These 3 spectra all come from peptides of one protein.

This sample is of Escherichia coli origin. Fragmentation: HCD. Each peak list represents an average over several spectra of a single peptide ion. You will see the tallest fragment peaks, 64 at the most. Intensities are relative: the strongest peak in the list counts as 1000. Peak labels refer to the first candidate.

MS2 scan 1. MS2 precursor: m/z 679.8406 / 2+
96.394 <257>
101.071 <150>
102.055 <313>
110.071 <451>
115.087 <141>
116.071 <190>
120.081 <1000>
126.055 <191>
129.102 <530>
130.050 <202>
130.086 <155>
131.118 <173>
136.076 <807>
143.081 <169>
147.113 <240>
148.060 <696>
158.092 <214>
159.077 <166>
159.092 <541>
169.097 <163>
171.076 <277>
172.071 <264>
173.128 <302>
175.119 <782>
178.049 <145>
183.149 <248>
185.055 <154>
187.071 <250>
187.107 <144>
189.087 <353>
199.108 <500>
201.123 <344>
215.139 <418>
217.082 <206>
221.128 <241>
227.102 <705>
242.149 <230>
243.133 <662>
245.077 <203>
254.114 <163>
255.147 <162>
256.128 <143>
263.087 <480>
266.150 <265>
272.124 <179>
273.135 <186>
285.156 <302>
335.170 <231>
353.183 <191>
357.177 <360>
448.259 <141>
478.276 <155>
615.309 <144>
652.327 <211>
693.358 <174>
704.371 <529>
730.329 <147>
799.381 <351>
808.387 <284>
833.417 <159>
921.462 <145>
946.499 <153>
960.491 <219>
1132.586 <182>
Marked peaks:
102.06	imm. E
120.08	imm. F
158.09	y1-NH3
159.09	imm. W
175.12	y1
199.11	a2
227.10	b2
478.28	y4
704.37	y6
833.42	y7
946.50	y8
1132.59	y9
Top hit: PEWLEPEFGVR
Match confidence: high, 99%

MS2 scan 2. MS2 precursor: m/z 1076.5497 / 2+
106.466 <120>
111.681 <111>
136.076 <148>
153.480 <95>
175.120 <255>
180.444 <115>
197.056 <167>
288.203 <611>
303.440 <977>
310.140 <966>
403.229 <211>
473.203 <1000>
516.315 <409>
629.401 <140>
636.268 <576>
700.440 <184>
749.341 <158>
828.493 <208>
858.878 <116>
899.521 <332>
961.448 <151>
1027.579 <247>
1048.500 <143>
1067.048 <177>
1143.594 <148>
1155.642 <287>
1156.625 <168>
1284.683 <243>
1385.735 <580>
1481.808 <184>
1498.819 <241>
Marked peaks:
136.08	imm. Y
175.12	y1
288.20	y2
403.23	y3
516.32	y4
629.40	y5
636.27	b5-H2O
700.44	y6
749.34	b6-H2O
828.49	y7
899.52	y8
1027.58	y9
1155.64	y10
1284.68	y11
1385.74	y12
1481.81	y13-NH3
1498.82	y13
Top hit: DGLYY(ac)LTEQQAQAILDLR
Match confidence: high, 99%

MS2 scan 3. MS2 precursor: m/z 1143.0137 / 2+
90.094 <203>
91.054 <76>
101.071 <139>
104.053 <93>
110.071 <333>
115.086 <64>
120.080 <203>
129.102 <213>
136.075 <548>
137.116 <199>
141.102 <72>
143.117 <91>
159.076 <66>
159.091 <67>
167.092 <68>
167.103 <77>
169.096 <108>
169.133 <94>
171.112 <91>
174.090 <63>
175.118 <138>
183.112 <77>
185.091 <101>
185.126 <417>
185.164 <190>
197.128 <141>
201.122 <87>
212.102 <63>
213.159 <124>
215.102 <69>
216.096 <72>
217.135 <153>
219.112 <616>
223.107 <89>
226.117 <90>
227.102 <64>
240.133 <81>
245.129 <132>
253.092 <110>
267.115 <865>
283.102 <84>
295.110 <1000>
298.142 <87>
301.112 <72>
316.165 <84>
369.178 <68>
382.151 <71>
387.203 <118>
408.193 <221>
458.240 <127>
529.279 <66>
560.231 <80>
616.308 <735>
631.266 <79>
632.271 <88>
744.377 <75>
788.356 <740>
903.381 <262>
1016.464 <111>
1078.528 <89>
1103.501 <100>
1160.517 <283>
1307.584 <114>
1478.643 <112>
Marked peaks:
101.07	imm. Q
104.05	imm. M
120.08	imm. F
136.08	imm. Y
159.08	internal SA
183.11	internal SI-H2O
185.13	y1
185.16	internal LV-CO
201.12	internal SI
213.16	internal LV
215.10	internal VD
217.14	internal ML-CO
245.13	internal ML
267.12	a2
295.11	b2
301.11	internal DGQ
316.17	y2
387.20	y3
408.19	b3
458.24	y4
529.28	y5
616.31	y6
788.36	y8
903.38	y9
1016.46	y10
1103.50	y11
1160.52	y12
1307.58	y13
1478.64	y15
Top hit: YMLVDGQGNFGSIDGDSAAAMR(+10)
Match confidence: high, 99%

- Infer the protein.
  DNA gyrase subunit A (gyrA, P0AES4).

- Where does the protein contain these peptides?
  YMLVDGQGNFGSIDGDSAAAMR (100-121), PEWLEPEFGVR (434-444), DGLYYLTEQQAQAILDLR (445-462).

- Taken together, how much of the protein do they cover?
  51 of its 875 residues (6%).